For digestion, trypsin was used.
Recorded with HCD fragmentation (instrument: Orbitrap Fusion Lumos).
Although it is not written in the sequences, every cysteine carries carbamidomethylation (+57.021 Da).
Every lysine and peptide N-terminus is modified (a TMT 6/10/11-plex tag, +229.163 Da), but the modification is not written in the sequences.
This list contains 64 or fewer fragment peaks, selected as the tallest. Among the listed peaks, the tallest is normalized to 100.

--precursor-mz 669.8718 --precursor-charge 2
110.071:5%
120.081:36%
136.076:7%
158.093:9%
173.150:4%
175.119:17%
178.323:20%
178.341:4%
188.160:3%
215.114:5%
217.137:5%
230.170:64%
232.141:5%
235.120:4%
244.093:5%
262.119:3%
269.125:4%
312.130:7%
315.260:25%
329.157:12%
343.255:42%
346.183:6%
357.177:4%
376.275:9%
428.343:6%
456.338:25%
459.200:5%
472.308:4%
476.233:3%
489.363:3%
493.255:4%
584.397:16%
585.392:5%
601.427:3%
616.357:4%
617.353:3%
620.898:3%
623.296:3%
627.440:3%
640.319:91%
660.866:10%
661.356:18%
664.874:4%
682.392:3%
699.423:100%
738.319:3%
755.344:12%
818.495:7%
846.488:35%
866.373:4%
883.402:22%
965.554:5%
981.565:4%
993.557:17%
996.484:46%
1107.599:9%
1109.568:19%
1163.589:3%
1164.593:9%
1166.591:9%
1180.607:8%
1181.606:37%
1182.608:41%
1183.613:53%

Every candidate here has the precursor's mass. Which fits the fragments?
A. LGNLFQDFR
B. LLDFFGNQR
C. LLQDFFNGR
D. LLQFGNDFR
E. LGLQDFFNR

Answer: C

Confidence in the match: almost certain
Marked peaks: 699.42 b4, 640.32 y5, 230.17 whole tag, 996.48 y8, 343.26 b1, 120.08 imm F, 846.49 b5, 315.26 a1, 456.34 b2, 883.40 y7, 661.36 precursor-NH3++, 993.56 b6, 175.12 y1, 584.40 b3, 755.34 y6, 329.16 y3-NH3, 660.87 precursor-H2O++, 1107.60 b7, 158.09 y1-NH3, 818.50 a5, 428.34 a2, 346.18 y3, 232.14 y2, 215.11 y2-NH3, 244.09 int QD, 493.26 y4, 866.37 y7-NH3, 357.18 int LQD, 682.39 b4-NH3, 623.30 y5-NH3, 262.12 int FN, 738.32 y6-NH3